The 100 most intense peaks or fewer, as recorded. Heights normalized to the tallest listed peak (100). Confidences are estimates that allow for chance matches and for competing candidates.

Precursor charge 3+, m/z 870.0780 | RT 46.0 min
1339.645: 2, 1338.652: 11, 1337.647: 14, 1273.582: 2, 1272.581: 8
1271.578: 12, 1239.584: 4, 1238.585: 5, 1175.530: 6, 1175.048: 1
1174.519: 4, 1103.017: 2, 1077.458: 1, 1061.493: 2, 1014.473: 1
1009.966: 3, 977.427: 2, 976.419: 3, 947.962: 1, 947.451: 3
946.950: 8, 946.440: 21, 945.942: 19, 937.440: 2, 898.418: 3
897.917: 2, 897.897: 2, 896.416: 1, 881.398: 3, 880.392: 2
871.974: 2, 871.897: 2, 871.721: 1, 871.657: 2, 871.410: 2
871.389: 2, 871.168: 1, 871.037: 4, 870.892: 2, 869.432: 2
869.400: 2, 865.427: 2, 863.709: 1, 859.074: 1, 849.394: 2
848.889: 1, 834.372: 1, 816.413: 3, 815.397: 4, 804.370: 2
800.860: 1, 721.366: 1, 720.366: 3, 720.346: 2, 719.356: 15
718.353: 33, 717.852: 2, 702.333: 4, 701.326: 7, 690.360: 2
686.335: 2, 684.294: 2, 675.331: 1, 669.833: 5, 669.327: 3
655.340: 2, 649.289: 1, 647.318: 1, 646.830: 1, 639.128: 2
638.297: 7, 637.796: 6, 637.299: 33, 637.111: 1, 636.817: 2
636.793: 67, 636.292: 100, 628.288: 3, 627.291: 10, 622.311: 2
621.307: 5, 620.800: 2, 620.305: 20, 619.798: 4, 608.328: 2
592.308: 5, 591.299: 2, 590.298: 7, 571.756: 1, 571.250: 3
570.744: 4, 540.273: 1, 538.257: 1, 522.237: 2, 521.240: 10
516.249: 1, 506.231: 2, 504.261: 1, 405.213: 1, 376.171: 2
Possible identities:
  LYQGQQPPPGGDVPPTGDEGNKDEL: 99%
Theoretical neutral mass: 2607.2089 Da; Explained intensity: 71%; Bond coverage: 14 of 24; Observed mass: 2607.212 Da; Residues the ladder does not order: L1-Q3, G4-Q5, P9-D12, G17-D18, G20-N21, D23-L25
Peak labels: 376.171 is y3, 504.261 is y4, 675.331 is y6, 804.370 is y7, 976.419 is y9, 1077.458 is y10, 1174.519 is y11, 1271.578 is y12, 636.292 is y12^2, 848.889 is y17^2, 945.942 is y19^2, 1009.966 is y20^2, 405.213 is b3, 590.298 is b5, 718.353 is b6, 815.397 is b7, 1238.585 is b12, 1337.647 is b13, 627.291 is y12-H2O^2, 937.440 is y19-NH3^2, 701.326 is b6-NH3, 690.360 is a6, 591.299 is b5 M+1, 636.793 is y12^2 M+1, 637.299 is y12^2 M+2, 637.796 is y12^2 M+3, 702.333 is b6-NH3 M+1, 719.356 is b6 M+1, 849.394 is y17^2 M+1, 946.440 is y19^2 M+1, 977.427 is y9 M+1, 1175.530 is y11 M+1, 1239.584 is b12 M+1, 1272.581 is y12 M+1, 1273.582 is y12 M+2, 1338.652 is b13 M+1, 1339.645 is b13 M+2

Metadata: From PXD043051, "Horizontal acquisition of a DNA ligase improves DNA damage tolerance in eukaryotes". Organism of origin: Adineta vaga. Experimental condition: material: whole animal soluble protein extract. Enzyme used for proteolysis: trypsin. Instrument | timsTOF Pro.